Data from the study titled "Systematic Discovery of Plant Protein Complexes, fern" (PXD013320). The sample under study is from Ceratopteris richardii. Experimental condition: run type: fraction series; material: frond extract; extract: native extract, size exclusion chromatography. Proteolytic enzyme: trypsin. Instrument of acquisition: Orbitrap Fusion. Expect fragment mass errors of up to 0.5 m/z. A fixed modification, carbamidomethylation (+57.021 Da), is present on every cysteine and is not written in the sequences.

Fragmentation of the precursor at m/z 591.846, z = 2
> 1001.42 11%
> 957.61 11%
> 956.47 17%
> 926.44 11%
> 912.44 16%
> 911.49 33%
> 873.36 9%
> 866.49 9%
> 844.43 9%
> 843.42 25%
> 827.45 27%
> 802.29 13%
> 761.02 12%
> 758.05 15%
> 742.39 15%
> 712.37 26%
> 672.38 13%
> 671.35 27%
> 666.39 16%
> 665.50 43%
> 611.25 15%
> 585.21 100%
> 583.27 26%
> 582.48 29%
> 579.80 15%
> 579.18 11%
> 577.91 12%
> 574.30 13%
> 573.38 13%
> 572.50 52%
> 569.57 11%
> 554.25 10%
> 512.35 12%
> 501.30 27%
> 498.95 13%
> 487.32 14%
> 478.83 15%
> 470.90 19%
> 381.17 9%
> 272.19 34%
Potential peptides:
* ILITAGLNDPR	high, 99%
Modifications: none
Calculated mass: 1181.6768 Da
Matched intensity: 31%
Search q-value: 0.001
Organism: Ceratopteris richardii
Measured neutral mass: 1181.677 Da
Peptide ends: one end was not made by the enzyme
Fragment annotation: 272.19 is y2, 478.83 is y9^2+, 501.30 is y4, 512.35 is b5, 671.35 is y6, 672.38 is y6 isotope, 742.39 is y7, 843.42 is y8, 844.43 is y8 isotope, 911.49 is b9, 912.44 is b9 isotope, 956.47 is y9, 957.61 is y9 isotope